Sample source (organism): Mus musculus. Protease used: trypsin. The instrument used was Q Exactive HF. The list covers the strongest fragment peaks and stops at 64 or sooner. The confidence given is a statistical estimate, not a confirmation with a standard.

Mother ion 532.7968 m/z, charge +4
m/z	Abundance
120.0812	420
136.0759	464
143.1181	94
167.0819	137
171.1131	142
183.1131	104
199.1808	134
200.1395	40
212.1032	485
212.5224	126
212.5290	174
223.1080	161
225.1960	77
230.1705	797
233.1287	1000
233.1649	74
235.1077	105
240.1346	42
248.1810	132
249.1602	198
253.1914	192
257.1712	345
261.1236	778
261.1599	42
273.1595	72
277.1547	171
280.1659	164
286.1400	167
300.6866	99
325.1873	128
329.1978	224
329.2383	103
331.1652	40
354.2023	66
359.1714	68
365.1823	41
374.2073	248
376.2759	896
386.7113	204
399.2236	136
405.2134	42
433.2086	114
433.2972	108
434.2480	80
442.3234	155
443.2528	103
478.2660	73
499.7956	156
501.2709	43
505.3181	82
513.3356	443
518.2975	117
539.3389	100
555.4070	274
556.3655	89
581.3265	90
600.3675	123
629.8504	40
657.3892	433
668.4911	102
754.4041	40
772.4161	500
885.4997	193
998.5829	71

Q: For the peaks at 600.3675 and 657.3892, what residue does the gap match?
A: The peaks are 57.0217 apart, matching glycine (G) with residue mass 57.0215.

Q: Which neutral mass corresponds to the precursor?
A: The neutral mass is 2127.158 Da, from (m/z − 1.00728) × 4.

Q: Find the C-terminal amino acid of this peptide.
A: K, that is, lysine.

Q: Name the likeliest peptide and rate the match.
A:
1. LGLDFPNLPYLIDGSHK(+229.16) (prob. 99%)

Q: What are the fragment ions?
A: [(233.1287, "internal-PY-28"), (376.2759, "y1"), (230.1705, "cleaved tag"), (261.1236, "internal-PY"), (772.4161, "y5"), (212.1032, "internal-PN"), (136.0759, "immonium Y"), (513.3356, "y2"), (657.3892, "y4"), (120.0812, "immonium F"), (257.1712, "y2^2"), (374.2073, "internal-LPY"), (329.1978, "y4^2"), (386.7113, "y5^2"), (249.1602, "internal-YL-28"), (885.4997, "y6"), (277.1547, "internal-YL"), (286.1400, "internal-GLD"), (499.7956, "y7^2"), (171.1131, "b2"), (399.2236, "b4"), (325.1873, "internal-PNL"), (600.3675, "y3"), (433.2086, "internal-GLDF"), (443.2528, "y6^2"), (300.6866, "y3^2"), (143.1181, "a2"), (581.3265, "y8^2"), (434.2480, "y6-18^2"), (998.5829, "y7"), (359.1714, "internal-FPN"), (754.4041, "y5-18"), (629.8504, "y9^2")]

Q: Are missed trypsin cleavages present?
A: None were missed.

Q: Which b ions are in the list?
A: b2 and b4.

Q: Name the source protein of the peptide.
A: Glutathione S-transferase Mu 3 (Gstm3, P19639), residues 53 to 69; it is shared, with other genes numbering 5.

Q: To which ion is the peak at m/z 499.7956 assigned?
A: The signal at m/z 499.7956 is annotated y7^2: the last 7 residues (LIDGSHK), charge 2+.